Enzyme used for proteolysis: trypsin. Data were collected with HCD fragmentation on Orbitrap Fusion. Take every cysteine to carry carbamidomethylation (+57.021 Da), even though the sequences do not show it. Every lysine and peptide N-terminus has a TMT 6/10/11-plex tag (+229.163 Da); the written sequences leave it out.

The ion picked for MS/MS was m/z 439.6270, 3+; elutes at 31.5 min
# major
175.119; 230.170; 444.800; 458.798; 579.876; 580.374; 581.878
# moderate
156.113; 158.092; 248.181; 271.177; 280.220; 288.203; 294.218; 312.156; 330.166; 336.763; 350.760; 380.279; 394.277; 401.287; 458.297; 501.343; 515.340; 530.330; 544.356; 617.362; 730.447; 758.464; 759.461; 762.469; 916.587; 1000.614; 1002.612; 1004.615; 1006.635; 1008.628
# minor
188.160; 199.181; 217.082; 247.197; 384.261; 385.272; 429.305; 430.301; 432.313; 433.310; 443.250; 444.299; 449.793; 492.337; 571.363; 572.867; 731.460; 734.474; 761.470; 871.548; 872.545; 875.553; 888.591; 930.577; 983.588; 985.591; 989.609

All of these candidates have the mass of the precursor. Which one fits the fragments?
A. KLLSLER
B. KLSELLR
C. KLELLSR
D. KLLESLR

Candidate B.

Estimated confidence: 0.95
Close rivals: KLSELIR: 0.05
Fragment annotation, taking the likeliest candidate:
b4++ 458.798
y1 175.119
tag ion 230.170
b3++ 394.277
b5++ 515.340
y3 401.287
y6 730.447
y1-NH3 158.092
y5 617.362
y2-NH3 271.177
b2++ 350.760
b1++ 294.218
internal LSE 330.166
y2 288.203
b4 916.587
internal LSE-H2O 312.156
y4 530.330
b3-H2O++ 385.272
y3-NH3 384.261
b4-H2O++ 449.793
internal LSEL 443.250
a4 888.591